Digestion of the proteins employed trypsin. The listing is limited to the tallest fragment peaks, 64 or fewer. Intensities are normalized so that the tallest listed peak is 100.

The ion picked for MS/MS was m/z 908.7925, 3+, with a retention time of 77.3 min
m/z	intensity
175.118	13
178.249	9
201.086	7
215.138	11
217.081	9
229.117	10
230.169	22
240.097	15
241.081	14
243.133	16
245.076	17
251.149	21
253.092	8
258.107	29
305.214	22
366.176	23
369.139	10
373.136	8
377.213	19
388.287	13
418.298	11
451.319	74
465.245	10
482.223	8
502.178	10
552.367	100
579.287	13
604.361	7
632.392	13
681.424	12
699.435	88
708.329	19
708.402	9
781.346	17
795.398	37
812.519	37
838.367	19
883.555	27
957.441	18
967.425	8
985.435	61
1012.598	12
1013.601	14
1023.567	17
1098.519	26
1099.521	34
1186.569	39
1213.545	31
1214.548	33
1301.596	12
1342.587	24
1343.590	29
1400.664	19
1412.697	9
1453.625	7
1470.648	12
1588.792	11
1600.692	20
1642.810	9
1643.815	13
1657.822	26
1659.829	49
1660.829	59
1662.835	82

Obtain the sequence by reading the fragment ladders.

Precursor m/z 908.7925, charge 3+, neutral mass 2723.356 Da.

y series, reading in from the C-terminus, initial value water plus a proton (19.018):
y1 451.319: +432.301 = K(+304.21)
y2 552.367: +101.048 = T
y3 699.435: +147.068 = F
y4 812.519: +113.084 = L/I
y5 883.555: +71.036 = A
y6 1012.598: +129.043 = E
The last y ion falls 1711.76 short of MH+, which corresponds to an open gap

We read the b series from the N-terminus, starting from a proton (1.007):
b2 251.149: +250.142 = maybe H + L/I; order not shown
b3 366.176: +115.027 = D
b4 465.245: +99.069 = V
b5 579.287: +114.042 = N
b7 781.346: +202.059 = maybe A + M, or D + S; order not shown
b8 838.367: +57.021 = G
b9 985.435: +147.068 = F
b10 1098.519: +113.084 = L/I
b11 1213.545: +115.026 = D
b12 1342.587: +129.042 = E
b13 1470.648: +128.061 = Q

The complement of y 1012.598 lies 242.12 from b 1470.648: maybe E + L/I; order not shown

Reading, N- to C-terminus: {250.142}DVN{202.059}GFLDEQ{242.12}EALFTK[TMTpro] (unresolved stretches are given as masses). Mass does not tell L from I, so L stands for either.

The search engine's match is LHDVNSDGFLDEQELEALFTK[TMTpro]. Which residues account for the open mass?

Gap 250.142 -> LH (250.143)
Gap 202.059 -> SD (202.059)
Gap 242.12 -> EL (242.127)
The whole peptide comes to 2723.361 Da, against 2723.356 measured.

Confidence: very strong, 99%
Annotation: 201.09: int. EA, 215.14: int. EL-CO, 217.08: int. DE-CO, 229.12: int. LD, 240.10: int. EQ-H2O, 243.13: int. EL, 245.08: int. DE, 251.15: b2, 253.09: int. HD, 258.11: int. EQ, 305.21: cleaved tag, 366.18: b3, 373.14: int. DEQ, 451.32: y1, 465.25: b4, 502.18: int. DEQE, 552.37: y2, 579.29: b5, 681.42: y3-H2O, 699.44: y3, 781.35: b7, 812.52: y4, 838.37: b8, 883.56: y5, 957.44: a9, 967.43: b9-H2O, 985.44: b9, 1012.60: y6, 1013.60: y6 M+1, 1098.52: b10, 1099.52: b10 M+1, 1213.55: b11, 1214.55: b11 M+1, 1342.59: b12, 1343.59: b12 M+1, 1453.63: b13-NH3, 1470.65: b13